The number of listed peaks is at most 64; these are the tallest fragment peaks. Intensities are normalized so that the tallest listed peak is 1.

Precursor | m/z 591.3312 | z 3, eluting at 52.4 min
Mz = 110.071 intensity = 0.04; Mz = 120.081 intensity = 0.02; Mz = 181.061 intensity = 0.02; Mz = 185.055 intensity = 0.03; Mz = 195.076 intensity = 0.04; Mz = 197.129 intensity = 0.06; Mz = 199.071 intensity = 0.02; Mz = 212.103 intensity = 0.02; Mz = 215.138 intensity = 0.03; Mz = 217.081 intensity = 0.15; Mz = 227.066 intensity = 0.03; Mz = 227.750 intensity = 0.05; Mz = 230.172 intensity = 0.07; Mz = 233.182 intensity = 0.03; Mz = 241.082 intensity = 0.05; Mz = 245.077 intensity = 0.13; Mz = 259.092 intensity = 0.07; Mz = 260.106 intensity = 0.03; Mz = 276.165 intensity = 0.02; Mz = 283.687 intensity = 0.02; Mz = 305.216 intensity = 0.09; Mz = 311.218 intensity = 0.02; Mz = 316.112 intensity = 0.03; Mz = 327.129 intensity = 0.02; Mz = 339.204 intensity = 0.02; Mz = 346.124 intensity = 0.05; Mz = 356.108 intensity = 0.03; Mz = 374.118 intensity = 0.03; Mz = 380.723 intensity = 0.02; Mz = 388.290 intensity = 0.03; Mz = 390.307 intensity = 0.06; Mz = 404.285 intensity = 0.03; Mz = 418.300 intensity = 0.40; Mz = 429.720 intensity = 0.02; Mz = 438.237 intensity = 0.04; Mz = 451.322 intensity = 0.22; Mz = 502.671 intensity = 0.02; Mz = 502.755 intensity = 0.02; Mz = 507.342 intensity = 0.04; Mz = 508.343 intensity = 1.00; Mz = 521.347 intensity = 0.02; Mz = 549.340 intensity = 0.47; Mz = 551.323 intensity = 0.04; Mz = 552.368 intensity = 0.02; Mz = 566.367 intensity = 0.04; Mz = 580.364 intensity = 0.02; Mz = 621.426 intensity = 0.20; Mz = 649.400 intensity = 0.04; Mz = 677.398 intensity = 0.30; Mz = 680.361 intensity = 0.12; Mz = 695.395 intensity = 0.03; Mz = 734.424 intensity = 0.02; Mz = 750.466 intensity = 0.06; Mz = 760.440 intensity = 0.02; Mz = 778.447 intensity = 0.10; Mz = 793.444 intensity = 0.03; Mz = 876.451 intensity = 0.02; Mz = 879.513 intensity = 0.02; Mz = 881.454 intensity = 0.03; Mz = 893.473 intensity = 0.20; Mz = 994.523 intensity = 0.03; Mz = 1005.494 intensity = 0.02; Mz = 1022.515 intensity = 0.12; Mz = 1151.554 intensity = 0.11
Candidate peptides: {"[TMTpro]-IMQTDEEIGK[TMTpro]": "99%"}
Chemical formula: C64[13C]14H132N14[15N]4O25S
Precursor error: +2.0 ppm
Bond coverage: 9 of 9
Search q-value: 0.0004
Source protein: Dr1-associated corepressor (DRAP1, Q14919)
Protein positions: 20-29
Neutral mass: 1770.972 Da
Order not fixed by the main ion series: none
Fragment ions:
Mz = 110.071 intensity = 0.04 id = n/a; Mz = 120.081 intensity = 0.02 id = n/a; Mz = 181.061 intensity = 0.02 id = n/a; Mz = 185.055 intensity = 0.03 id = n/a; Mz = 195.076 intensity = 0.04 id = n/a; Mz = 197.129 intensity = 0.06 id = n/a; Mz = 199.071 intensity = 0.02 id = internal-TD-H2O; Mz = 212.103 intensity = 0.02 id = n/a; Mz = 215.138 intensity = 0.03 id = n/a; Mz = 217.081 intensity = 0.15 id = internal-TD; Mz = 227.066 intensity = 0.03 id = internal-DE-H2O; Mz = 227.750 intensity = 0.05 id = n/a; Mz = 230.172 intensity = 0.07 id = n/a; Mz = 233.182 intensity = 0.03 id = n/a; Mz = 241.082 intensity = 0.05 id = internal-EE-H2O; Mz = 245.077 intensity = 0.13 id = internal-DE; Mz = 259.092 intensity = 0.07 id = internal-EE; Mz = 260.106 intensity = 0.03 id = internal-MQ; Mz = 276.165 intensity = 0.02 id = n/a; Mz = 283.687 intensity = 0.02 id = n/a; Mz = 305.216 intensity = 0.09 id = whole tag; Mz = 311.218 intensity = 0.02 id = y3++; Mz = 316.112 intensity = 0.03 id = n/a; Mz = 327.129 intensity = 0.02 id = n/a; Mz = 339.204 intensity = 0.02 id = n/a; Mz = 346.124 intensity = 0.05 id = internal-TDE; Mz = 356.108 intensity = 0.03 id = internal-DEE-H2O; Mz = 374.118 intensity = 0.03 id = internal-DEE; Mz = 380.723 intensity = 0.02 id = n/a; Mz = 388.290 intensity = 0.03 id = n/a; Mz = 390.307 intensity = 0.06 id = a1+; Mz = 404.285 intensity = 0.03 id = n/a; Mz = 418.300 intensity = 0.40 id = b1+; Mz = 429.720 intensity = 0.02 id = n/a; Mz = 438.237 intensity = 0.04 id = n/a; Mz = 451.322 intensity = 0.22 id = y1+; Mz = 502.671 intensity = 0.02 id = n/a; Mz = 502.755 intensity = 0.02 id = n/a; Mz = 507.342 intensity = 0.04 id = n/a; Mz = 508.343 intensity = 1.00 id = y2+; Mz = 521.347 intensity = 0.02 id = a2+; Mz = 549.340 intensity = 0.47 id = b2+; Mz = 551.323 intensity = 0.04 id = n/a; Mz = 552.368 intensity = 0.02 id = n/a; Mz = 566.367 intensity = 0.04 id = n/a; Mz = 580.364 intensity = 0.02 id = n/a; Mz = 621.426 intensity = 0.20 id = y3+; Mz = 649.400 intensity = 0.04 id = a3+; Mz = 677.398 intensity = 0.30 id = b3+; Mz = 680.361 intensity = 0.12 id = n/a; Mz = 695.395 intensity = 0.03 id = n/a; Mz = 734.424 intensity = 0.02 id = n/a; Mz = 750.466 intensity = 0.06 id = y4+; Mz = 760.440 intensity = 0.02 id = b4-H2O+; Mz = 778.447 intensity = 0.10 id = b4+; Mz = 793.444 intensity = 0.03 id = n/a; Mz = 876.451 intensity = 0.02 id = b5-NH3+; Mz = 879.513 intensity = 0.02 id = y5+; Mz = 881.454 intensity = 0.03 id = n/a; Mz = 893.473 intensity = 0.20 id = b5+; Mz = 994.523 intensity = 0.03 id = a6+; Mz = 1005.494 intensity = 0.02 id = b6-NH3+; Mz = 1022.515 intensity = 0.12 id = b6+; Mz = 1151.554 intensity = 0.11 id = b7+

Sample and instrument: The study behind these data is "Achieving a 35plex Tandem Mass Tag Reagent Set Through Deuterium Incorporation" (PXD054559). The biological material was derived from Homo sapiens. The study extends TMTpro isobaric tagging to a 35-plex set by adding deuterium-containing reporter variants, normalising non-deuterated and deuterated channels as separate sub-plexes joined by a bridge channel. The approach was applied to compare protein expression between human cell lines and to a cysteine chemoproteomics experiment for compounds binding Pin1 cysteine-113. Conditions of this sample: material: cells. The sample was digested using trypsin. Fragment ions were generated by HCD.